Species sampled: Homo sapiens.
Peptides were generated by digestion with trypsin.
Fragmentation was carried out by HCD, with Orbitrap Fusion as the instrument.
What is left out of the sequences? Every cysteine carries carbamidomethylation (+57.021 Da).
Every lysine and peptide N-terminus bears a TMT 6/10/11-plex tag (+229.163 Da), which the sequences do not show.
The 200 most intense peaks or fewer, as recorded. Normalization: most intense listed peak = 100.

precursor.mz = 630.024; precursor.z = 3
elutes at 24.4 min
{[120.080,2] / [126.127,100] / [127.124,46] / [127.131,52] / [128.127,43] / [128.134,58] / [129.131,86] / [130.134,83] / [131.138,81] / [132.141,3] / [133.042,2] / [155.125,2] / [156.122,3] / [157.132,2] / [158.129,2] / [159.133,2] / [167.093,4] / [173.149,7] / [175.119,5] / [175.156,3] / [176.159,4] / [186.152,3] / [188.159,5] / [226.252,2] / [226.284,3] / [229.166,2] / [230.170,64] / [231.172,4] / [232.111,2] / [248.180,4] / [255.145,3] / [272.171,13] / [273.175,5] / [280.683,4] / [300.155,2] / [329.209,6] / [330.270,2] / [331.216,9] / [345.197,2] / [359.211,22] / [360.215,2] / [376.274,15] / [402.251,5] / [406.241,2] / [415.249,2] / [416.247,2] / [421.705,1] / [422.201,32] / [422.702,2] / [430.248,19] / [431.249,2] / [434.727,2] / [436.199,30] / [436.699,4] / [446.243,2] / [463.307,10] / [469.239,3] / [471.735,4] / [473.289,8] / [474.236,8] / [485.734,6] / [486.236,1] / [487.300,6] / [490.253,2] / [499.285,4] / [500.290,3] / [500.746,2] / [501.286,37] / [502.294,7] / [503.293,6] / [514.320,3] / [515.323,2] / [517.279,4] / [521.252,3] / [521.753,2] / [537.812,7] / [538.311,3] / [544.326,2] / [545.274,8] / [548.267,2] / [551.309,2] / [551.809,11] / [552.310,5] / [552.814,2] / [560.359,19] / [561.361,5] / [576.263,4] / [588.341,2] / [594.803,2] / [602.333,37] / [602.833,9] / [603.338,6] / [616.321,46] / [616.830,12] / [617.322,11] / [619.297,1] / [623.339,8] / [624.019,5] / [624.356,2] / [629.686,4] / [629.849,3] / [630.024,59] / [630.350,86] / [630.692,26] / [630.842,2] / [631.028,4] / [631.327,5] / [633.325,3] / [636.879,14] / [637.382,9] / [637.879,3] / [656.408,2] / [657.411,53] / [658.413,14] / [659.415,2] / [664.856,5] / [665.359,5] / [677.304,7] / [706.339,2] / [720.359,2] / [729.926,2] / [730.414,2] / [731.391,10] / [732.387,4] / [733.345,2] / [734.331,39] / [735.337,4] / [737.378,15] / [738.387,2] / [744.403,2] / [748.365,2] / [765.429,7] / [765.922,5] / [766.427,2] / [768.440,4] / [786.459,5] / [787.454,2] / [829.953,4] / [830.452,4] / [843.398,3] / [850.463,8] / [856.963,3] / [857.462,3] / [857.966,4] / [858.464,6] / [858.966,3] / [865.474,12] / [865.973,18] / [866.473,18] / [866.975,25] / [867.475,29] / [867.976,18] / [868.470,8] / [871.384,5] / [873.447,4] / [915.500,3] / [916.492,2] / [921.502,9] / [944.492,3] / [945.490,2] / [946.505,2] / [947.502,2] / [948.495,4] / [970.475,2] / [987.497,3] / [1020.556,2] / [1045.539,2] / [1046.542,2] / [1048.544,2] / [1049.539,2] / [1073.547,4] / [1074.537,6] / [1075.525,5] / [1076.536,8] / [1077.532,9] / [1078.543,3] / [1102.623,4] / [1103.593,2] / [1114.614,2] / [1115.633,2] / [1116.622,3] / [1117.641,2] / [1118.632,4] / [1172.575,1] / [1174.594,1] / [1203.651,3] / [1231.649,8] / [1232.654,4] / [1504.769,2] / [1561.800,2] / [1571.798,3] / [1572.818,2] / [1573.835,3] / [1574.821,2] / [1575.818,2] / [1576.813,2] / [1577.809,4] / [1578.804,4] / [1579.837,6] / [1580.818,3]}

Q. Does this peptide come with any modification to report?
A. None.

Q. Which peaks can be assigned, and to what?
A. y1+ +K (376.274), y2+ +S (463.307), y3+ +P (560.359), y3++ (280.683), y4+ +P (657.411), y4++ (329.209), y5+ +E (786.459), y6+ +E (915.500), y7++ +K (636.879), y10++ +AAD (765.429), b1+ +E (359.211), b2+ +A (430.248), b3+ +A (501.286), b6++ +DKE (551.809), b7+ +E (1231.649), b8++ +P (664.856), y3-NH3++ (272.171), y5-H2O+ (768.440), a1+ (331.216), a2+ (402.251), a3+ (473.289), a7+ (1203.651), precursor-H2O+++ (624.019), precursor+++ (630.024), int ADK (544.326), int DKE (602.333), whole tag (230.170), reporter (126.127), reporter (127.124), reporter (127.131), reporter (128.127), reporter (128.134), reporter (129.131), reporter (130.134), reporter (131.138), reporter isotope (132.141), whole tag isotope (231.172), b1+ isotope (360.215), b2+ isotope (431.249), b3+ isotope (502.294), b6++ isotope (552.310), b6++ 2nd isotope (552.814), y3+ isotope (561.361), int DKE isotope (603.338), precursor-H2O+++ isotope (624.356), y7++ isotope (637.382), y7++ 2nd isotope (637.879), y4+ isotope (658.413), y4+ 2nd isotope (659.415), b8++ isotope (665.359), b7+ isotope (1232.654)

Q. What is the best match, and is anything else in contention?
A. EAADKEEPPSK (0.99)

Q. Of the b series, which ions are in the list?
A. b1, b2, b3, b6, b7 and b8.

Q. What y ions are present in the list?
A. y1, y2, y3, y4, y5, y6, y7 and y10.